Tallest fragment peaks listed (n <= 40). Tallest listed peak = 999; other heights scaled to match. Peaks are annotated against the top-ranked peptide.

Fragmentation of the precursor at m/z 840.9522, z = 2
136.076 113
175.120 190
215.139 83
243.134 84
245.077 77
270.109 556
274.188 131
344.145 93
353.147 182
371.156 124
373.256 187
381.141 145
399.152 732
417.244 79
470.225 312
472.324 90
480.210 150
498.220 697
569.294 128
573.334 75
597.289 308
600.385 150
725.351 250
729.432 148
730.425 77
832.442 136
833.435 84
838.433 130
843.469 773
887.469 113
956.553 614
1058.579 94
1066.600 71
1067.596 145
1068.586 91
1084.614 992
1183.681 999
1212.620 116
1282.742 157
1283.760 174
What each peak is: 175.120: y1, 245.077: int DE, 270.109: b3, 274.188: y2, 344.145: int DEV, 371.156: a4, 373.256: y3, 381.141: b4-H2O, 399.152: b4, 470.225: a5, 472.324: y4, 480.210: b5-H2O, 498.220: b5, 569.294: a6, 597.289: b6, 600.385: y5, 725.351: b7, 729.432: y6, 832.442: p-NH3++, 838.433: b8, 843.469: y7, 956.553: y8, 1066.600: y9-H2O, 1067.596: y9-NH3, 1084.614: y9, 1183.681: y10, 1282.742: y11
Leading candidate: PGDEVVQINEQVVVR
Estimated confidence: 0.99
Calculated mass: 1679.8842 Da
Mass error: +3.3 ppm
Matched intensity: 86%
Source protein: Connector enhancer of kinase suppressor of ras 1 (CNKSR1, Q969H4)
Residues: 239-253
Observed mass: 1679.890 Da
Stretches of unproven order: P1-D3

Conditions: This sample is of Homo sapiens origin. Tandem mass spectra were obtained by HCD.